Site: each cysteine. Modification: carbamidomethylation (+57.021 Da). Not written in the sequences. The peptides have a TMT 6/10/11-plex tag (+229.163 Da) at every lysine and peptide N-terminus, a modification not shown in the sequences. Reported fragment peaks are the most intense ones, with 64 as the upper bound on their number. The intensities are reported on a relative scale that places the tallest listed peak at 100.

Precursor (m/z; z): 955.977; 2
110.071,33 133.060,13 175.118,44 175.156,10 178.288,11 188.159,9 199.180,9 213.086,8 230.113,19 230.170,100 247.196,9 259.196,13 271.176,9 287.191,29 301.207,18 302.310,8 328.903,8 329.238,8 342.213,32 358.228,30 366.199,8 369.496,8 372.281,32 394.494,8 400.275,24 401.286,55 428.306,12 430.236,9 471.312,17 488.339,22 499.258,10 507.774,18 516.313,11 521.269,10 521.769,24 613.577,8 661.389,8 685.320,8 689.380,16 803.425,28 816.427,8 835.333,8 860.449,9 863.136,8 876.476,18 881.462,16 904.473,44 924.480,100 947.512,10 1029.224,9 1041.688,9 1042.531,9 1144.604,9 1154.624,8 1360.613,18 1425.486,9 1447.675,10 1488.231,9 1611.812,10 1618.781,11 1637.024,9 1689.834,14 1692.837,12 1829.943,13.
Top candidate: GIAW[Dioxidation]NTQSEM[Oxidation]DLLR (90%)
Modifications: dioxidation on W4 and oxidation on M10
Elemental formula: C78[13C]4H132N21[15N]O28S
Monoisotopic mass: 1909.9407 Da
Cleavages seen: 9 of 13
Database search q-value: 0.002
Labelled peaks: y1 175.118, cleaved tag 230.170, a1 259.196, y2-NH3 271.176, b1 287.191, a2 372.281, b2 400.275, y3 401.286, b3 471.312, y4 516.313, a4 661.389, b4 689.380, b5 803.425, a6 876.476, b6 904.473, y12-CH4SO 1447.675

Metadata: Proteins were subjected to digestion with trypsin. Instrument used: Orbitrap Fusion Lumos.